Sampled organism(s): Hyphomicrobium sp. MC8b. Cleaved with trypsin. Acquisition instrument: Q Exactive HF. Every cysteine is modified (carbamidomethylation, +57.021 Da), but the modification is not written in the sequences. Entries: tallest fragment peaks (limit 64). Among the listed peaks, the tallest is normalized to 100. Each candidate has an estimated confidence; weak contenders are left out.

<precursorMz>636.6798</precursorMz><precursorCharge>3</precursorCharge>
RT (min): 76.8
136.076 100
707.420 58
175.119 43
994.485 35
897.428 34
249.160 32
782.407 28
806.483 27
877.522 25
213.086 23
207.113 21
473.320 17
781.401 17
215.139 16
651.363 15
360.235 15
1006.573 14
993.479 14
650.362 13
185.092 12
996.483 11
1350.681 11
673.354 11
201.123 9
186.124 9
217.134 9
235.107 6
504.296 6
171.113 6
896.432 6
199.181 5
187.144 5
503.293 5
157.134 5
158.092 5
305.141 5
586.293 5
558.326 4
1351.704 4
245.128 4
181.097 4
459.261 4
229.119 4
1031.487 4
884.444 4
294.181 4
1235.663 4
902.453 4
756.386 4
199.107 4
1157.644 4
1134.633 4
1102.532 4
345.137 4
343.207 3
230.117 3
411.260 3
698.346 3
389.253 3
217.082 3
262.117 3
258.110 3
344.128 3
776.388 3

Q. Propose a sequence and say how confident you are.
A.
1. FPTLVDTQEAVAYLGKR: high

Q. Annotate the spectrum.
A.
ion	m/z
y1	175.119
y3	360.235
y4	473.320
y6	707.420
y7	806.483
y8	877.522
y9	1006.573
y10	1134.633
y11	1235.663
y12	1350.681
b2	245.128
b4	459.261
b5	558.326
b6	673.354
b8	902.453
b9	1031.487
b10	1102.532
y1-NH3	158.092
y3-NH3	343.207
b7-H2O	756.386
b8-H2O	884.444
a2	217.134
internal-AV	171.113
internal-PT-H2O	181.097
internal-GK	186.124
internal-TL-CO	187.144
internal-PT	199.107
internal-AY-CO	207.113
internal-TL	215.139
internal-DT	217.082
internal-AY	235.107
internal-QE	258.110
internal-DTQ	345.137
internal-PTLV	411.260
immonium Y	136.076

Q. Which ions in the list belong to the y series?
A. y1, y3, y4, y6, y7, y8, y9, y10, y11 and y12.

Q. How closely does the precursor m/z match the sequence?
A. The calculated m/z equals 636.6790; accordingly, the error equals +1.2 ppm.

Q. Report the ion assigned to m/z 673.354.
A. The ion b6 gives the peak at m/z 673.354; it corresponds to the first 6 residues (FPTLVD), charge 1+.

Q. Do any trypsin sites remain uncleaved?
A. Uncut after K16; total 1.